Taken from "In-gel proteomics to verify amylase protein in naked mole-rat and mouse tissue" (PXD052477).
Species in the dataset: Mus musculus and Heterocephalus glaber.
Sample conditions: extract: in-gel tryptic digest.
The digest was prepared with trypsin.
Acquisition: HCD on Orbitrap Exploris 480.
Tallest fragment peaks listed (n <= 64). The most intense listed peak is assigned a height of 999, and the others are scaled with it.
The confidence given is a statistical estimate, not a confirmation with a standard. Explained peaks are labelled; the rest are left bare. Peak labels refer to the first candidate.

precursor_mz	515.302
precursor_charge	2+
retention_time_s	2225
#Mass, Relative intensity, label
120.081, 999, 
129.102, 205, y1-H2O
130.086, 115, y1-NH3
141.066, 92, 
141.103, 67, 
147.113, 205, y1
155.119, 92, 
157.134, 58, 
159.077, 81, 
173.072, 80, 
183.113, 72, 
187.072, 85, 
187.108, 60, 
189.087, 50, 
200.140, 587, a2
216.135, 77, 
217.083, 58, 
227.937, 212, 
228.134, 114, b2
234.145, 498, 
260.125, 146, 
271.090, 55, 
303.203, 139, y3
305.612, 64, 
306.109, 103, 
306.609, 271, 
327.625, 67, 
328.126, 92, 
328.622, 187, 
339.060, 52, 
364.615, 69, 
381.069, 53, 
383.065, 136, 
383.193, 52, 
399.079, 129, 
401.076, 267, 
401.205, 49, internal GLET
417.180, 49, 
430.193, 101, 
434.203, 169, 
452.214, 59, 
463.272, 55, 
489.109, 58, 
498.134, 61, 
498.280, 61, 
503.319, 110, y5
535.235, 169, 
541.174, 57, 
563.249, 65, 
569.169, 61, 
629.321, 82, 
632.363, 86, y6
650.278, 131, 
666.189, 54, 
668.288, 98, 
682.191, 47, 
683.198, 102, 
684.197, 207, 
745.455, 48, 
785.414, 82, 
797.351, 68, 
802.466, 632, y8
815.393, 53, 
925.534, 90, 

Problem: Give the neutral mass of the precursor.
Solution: 1028.589 Da, found by subtracting 1.00728 from the m/z and multiplying the difference by 2.

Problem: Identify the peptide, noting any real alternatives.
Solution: NIGLETVGVK (99%)

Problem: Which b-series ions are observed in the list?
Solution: b2.

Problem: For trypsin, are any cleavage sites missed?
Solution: None were missed.